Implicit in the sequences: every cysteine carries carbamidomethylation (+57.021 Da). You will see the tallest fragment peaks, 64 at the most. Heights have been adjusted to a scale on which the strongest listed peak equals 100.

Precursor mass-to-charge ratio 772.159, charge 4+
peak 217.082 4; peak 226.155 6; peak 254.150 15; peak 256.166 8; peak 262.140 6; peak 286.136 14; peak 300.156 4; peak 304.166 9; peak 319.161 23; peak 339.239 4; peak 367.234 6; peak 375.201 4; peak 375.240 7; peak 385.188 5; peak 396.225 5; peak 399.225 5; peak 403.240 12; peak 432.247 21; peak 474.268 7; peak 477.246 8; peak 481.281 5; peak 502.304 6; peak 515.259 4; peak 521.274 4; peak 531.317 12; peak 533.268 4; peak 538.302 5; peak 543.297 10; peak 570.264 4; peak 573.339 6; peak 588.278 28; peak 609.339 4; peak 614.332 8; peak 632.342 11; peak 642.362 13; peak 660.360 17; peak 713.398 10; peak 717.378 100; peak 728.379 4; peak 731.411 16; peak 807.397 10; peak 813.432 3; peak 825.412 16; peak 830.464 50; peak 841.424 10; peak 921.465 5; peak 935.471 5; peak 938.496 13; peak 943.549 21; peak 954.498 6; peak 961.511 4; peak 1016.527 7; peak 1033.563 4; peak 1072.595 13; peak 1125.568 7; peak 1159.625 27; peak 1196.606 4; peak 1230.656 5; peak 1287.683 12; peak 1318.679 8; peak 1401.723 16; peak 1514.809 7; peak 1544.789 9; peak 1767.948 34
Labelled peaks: 262.140: y2 +DK | 319.161: y3 +G | 432.247: y4 +L | 531.317: y5 +V | 717.378: y7 +GE | 830.464: y8 +L | 943.549: y9 +L | 1072.595: y10 +E | 1159.625: y11 +S | 1230.656: y12 +A | 1287.683: y13 +G | 1401.723: y14 +N | 1514.809: y15 +I | 1767.948: y18 +PGV | 256.166: b3 +VVG | 403.240: b4 +F | 502.304: b5 +V | 573.339: b6 +A | 731.411: b8 +SA | 1318.679: b14 | 813.432: y8-NH3 | 642.362: b7-H2O | 713.398: b8-H2O | 375.240: a4 | 217.082: int(SE) | 254.150: int(PGV) | 300.156: int(LGE) | 304.166: int(VGF) | 367.234: int(PGVI) | 375.201: int(GFVA) | 399.225: int(LGEV) | 481.281: int(PGVIN) | 538.302: int(PGVING) | 588.278: int(PGFTGQ)
Call: VVGFVASAPGFTGQPGVINGASELLGEVLGDK (99%)
Matched intensity: 71%; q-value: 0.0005; Protein match: Endoribonuclease L-PSP (SRIMR7_17825, A0ABY3Z2E4); Position in protein: 94-125; Organism: Streptomyces rimosus; Neutral mass: 3084.607 Da

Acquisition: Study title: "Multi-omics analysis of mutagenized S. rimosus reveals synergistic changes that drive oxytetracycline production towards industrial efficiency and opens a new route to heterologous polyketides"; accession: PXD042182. The sample under study is from Streptomyces rimosus subsp. rimosus. Sample details: material: cells. Protein cleavage by trypsin. Acquisition was done on Q Exactive HF. Fragment m/z values are singly charged equivalents where a charge could be assigned, and as recorded otherwise.